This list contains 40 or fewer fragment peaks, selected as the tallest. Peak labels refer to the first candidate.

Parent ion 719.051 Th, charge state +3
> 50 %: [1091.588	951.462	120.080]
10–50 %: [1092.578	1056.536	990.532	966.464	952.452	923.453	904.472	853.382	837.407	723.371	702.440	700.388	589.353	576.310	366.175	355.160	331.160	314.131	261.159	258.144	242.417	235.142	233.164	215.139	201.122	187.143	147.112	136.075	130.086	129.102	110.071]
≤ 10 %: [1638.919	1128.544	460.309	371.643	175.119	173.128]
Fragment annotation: imm(H) at 110.071; imm(F) at 120.080; y1-H2O at 129.102; y1-NH3 at 130.086; y1 at 147.112; y3++ at 187.143; a2 at 201.122; int IT at 215.139; int IF-CO at 233.164; int IF at 261.159; b3 at 366.175; y4 at 460.309; b5 at 576.310; y5 at 589.353; y6 at 702.440; b6 at 723.371; b8 at 951.462; y9 at 990.532; y10 at 1091.588
Peptide call: DIHPIFNNITSSNIESLIK - very strong, 99%
Modified residues: none | Chemical formula: C96H155N25O31 | Calculated monoisotopic mass: 2154.1321 Da | Explained intensity: 64% | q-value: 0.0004 | Neutral mass: 2154.131 Da

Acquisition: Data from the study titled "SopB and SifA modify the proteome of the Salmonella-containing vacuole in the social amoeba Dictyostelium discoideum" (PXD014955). Organisms in this study: Dictyostelium discoideum and Salmonella enterica subsp. enterica serovar Typhimurium str. 14028S. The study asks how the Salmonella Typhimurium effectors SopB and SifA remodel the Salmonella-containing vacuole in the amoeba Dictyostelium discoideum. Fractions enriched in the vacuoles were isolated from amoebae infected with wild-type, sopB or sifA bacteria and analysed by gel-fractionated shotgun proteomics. Recorded for this sample: fraction: gel slice 3. Cleavage enzyme: trypsin. Measured on Q Exactive (HCD).